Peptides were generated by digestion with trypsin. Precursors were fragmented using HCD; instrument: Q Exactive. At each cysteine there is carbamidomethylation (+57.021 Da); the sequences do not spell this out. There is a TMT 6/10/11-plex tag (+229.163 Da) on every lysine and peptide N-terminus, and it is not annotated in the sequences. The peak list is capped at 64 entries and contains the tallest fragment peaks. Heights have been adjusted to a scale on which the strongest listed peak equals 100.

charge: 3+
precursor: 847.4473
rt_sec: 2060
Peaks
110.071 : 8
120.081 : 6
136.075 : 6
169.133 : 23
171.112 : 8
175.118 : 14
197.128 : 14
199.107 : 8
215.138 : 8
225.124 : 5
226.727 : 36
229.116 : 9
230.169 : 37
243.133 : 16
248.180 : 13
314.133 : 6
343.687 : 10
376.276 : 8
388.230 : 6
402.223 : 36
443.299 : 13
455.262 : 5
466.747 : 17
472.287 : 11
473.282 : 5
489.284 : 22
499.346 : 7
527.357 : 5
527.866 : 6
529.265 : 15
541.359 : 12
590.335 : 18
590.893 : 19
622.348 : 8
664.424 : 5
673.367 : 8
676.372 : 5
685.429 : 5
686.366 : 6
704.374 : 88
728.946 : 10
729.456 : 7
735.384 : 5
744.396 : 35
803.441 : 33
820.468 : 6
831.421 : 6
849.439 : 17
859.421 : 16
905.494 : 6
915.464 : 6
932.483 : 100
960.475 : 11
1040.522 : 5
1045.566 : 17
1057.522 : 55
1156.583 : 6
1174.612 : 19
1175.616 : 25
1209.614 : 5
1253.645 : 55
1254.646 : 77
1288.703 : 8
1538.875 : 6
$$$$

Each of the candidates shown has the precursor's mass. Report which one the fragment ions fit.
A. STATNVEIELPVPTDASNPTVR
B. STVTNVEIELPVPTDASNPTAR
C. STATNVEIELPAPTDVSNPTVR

STATNVEIELPVPTDASNPTVR (A). Matched b and y ions by option: 17 for A, 2 for B and 12 for C.

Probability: 99%
Ion assignments: internal PV-CO at 169.133, internal PT-CO at 171.112, y1 at 175.118, internal PV at 197.128, internal PT at 199.107, internal EI-CO at 215.138, internal EI-H2O at 225.124, internal VE at 229.116, cleaved tag at 230.169, internal EI at 243.133, internal PTD at 314.133, y4-NH3 at 455.262, y4 at 472.287, y4 M+1 at 473.282, b3 at 489.284, y10++ at 529.265, b4 at 590.335, y6 at 673.367, a5 at 676.372, b5-H2O at 686.366, b5 at 704.374, y7 at 744.396, b6 at 803.441, y8 at 859.421, b7-NH3 at 915.464, b7 at 932.483, y9 at 960.475, b8 at 1045.566, y10 at 1057.522, y11 at 1156.583, b9 at 1174.612, b9 M+1 at 1175.616, y12 at 1253.645, y12 M+1 at 1254.646